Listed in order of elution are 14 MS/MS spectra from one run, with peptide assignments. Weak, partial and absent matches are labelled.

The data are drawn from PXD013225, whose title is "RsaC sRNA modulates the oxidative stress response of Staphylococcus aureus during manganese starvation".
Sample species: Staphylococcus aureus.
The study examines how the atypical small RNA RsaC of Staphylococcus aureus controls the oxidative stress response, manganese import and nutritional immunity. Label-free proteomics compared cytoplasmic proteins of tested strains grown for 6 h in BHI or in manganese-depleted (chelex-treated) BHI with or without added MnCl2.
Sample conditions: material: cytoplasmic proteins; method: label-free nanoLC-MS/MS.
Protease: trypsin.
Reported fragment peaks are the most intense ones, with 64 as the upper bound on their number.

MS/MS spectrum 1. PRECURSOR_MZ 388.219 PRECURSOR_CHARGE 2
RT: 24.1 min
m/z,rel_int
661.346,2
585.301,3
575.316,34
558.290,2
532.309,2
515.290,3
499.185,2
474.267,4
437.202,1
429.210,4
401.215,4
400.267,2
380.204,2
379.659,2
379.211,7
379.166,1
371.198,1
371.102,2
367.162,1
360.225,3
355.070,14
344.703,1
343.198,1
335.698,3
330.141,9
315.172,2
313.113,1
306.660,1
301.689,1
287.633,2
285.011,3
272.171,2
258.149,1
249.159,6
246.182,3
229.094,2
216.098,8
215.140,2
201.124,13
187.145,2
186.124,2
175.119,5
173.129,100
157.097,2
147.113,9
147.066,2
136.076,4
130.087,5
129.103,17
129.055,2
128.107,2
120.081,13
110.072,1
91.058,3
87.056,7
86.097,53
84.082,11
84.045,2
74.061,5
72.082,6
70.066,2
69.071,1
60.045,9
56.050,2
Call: SLTNNVK
Confidence: good
Explained intensity: 75%
Precursor neutral mass: 774.423 Da
Assigned peaks: 60.045: a1, 72.082: imm. V, 74.061: imm. T, 84.082: imm. K-NH3, 86.097: imm. L/I, 87.056: imm. N, 129.103: y1-H2O, 130.087: y1-NH3, 147.113: y1, 173.129: a2, 187.145: LT-CO internal, 201.124: b2, 215.140: LT internal, 216.098: TN internal, 229.094: NN internal, 246.182: y2, 330.141: TNN internal, 335.698: y6-H2O^2, 343.198: y3-NH3, 344.703: y6^2, 360.225: y3, 379.211: p-H2O^2, 429.210: TNNV internal, 474.267: y4, 558.290: y5-NH3, 575.316: y5

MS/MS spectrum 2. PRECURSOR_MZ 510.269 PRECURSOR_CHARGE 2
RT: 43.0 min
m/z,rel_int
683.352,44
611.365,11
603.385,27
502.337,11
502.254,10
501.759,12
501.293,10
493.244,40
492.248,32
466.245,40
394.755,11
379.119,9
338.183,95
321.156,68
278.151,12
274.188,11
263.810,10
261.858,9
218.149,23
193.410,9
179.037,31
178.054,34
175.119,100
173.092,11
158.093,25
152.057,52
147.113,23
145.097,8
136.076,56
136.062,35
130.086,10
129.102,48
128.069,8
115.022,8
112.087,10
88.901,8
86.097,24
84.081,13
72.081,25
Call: none found
Precursor neutral mass: 1018.523 Da

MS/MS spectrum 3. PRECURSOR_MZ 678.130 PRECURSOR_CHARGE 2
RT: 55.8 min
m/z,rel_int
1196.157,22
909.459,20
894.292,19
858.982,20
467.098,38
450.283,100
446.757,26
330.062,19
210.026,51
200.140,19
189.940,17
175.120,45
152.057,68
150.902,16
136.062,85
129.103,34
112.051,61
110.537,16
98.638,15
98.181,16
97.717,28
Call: unidentified
Precursor neutral mass: 1354.245 Da

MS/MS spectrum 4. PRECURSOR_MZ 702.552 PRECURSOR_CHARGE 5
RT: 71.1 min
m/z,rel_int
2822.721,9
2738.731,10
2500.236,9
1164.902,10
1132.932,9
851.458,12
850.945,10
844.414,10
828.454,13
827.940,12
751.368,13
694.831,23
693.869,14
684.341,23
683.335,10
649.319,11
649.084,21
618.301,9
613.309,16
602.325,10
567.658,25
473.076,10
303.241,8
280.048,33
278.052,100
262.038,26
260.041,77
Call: no peptide assigned
Precursor neutral mass: 3507.724 Da

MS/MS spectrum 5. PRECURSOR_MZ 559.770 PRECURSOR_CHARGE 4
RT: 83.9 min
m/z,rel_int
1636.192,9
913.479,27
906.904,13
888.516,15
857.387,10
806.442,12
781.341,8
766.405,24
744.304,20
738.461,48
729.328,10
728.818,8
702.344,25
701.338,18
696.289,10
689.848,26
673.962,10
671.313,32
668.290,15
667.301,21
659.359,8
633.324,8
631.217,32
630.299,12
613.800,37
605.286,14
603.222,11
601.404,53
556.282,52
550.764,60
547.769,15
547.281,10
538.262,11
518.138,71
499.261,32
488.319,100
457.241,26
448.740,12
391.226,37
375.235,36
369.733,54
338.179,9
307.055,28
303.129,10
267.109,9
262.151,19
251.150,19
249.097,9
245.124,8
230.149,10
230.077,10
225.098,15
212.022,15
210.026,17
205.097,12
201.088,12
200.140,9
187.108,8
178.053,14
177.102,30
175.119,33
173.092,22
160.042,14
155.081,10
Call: not identified
Precursor neutral mass: 2235.051 Da

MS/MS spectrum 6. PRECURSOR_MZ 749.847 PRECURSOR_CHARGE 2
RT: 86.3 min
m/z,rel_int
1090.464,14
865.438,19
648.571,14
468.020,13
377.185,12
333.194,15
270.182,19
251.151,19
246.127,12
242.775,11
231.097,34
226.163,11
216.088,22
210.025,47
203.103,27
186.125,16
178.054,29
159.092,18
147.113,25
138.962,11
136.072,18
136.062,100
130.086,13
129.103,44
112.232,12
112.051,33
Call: no reliable match
Precursor neutral mass: 1497.679 Da

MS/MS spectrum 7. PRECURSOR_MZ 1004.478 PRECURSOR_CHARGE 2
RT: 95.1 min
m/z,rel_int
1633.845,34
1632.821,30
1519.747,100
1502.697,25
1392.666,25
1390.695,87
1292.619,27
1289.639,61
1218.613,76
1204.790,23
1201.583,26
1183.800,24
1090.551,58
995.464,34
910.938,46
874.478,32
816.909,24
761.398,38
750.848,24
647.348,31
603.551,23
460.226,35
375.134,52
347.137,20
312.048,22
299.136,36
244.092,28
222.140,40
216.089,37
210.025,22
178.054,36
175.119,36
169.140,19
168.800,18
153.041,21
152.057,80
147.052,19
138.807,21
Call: no confident match
Precursor neutral mass: 2006.941 Da

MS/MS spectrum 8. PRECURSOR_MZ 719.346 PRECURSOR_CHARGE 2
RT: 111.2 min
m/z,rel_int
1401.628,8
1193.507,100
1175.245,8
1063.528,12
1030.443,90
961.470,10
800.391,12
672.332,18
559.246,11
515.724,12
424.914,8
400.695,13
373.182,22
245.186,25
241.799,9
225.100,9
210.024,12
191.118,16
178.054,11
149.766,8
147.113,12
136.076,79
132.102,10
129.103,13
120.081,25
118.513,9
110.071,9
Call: not identified
Precursor neutral mass: 1436.677 Da

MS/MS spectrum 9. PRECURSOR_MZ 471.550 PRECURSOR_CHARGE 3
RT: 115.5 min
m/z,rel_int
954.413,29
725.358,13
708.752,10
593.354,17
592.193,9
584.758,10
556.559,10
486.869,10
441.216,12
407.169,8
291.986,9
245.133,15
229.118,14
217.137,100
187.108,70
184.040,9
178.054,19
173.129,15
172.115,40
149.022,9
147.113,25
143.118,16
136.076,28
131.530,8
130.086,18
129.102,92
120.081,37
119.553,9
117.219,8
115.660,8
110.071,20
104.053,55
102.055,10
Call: unknown
Precursor neutral mass: 1411.628 Da

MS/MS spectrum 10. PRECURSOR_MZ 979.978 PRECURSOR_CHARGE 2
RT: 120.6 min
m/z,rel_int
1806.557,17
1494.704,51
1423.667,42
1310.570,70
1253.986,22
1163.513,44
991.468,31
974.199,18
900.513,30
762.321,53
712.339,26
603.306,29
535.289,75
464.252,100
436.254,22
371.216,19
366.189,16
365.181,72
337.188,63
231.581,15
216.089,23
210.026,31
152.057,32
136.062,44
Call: no reliable match
Precursor neutral mass: 1957.941 Da

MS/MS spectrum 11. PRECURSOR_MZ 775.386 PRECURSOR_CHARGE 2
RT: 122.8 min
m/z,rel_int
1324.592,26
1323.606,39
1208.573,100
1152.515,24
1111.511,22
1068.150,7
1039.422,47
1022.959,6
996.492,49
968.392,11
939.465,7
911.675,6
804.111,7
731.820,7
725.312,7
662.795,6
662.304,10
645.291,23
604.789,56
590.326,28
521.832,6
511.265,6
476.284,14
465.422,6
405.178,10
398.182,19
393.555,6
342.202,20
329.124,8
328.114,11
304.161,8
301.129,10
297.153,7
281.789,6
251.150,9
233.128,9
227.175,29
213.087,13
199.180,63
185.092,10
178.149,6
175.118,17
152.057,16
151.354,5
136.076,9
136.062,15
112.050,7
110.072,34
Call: no confident match
Precursor neutral mass: 1548.757 Da

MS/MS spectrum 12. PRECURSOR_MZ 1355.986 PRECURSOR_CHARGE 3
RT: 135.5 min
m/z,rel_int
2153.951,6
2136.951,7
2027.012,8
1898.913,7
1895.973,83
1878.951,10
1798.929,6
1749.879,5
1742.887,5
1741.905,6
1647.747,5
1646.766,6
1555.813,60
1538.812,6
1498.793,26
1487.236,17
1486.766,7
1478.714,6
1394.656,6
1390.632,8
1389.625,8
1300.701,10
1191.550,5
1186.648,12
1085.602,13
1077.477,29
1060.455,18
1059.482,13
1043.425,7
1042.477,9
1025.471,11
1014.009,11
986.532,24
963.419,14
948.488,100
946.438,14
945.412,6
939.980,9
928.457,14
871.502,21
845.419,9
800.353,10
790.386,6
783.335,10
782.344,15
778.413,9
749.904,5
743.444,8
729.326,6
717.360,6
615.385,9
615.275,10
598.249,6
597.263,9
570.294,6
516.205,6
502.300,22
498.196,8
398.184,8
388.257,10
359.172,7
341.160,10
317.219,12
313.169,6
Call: unknown
Precursor neutral mass: 4064.936 Da

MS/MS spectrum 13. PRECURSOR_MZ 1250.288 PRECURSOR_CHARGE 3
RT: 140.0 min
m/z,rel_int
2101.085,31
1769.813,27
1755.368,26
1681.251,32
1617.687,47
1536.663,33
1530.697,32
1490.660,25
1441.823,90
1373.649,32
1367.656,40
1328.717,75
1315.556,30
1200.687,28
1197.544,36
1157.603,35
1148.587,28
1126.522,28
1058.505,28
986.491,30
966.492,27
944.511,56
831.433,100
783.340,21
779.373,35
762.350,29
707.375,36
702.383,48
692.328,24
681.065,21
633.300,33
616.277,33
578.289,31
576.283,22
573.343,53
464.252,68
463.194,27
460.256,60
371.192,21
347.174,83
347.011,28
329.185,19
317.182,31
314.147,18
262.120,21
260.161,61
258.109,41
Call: unassigned
Precursor neutral mass: 3747.842 Da

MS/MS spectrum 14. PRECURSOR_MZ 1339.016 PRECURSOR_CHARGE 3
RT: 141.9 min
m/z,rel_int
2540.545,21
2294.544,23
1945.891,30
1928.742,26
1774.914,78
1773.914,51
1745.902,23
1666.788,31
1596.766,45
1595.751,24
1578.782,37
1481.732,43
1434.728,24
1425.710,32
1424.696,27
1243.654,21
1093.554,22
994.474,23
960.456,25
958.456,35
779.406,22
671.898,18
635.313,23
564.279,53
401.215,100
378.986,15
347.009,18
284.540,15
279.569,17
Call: unassigned
Precursor neutral mass: 4014.026 Da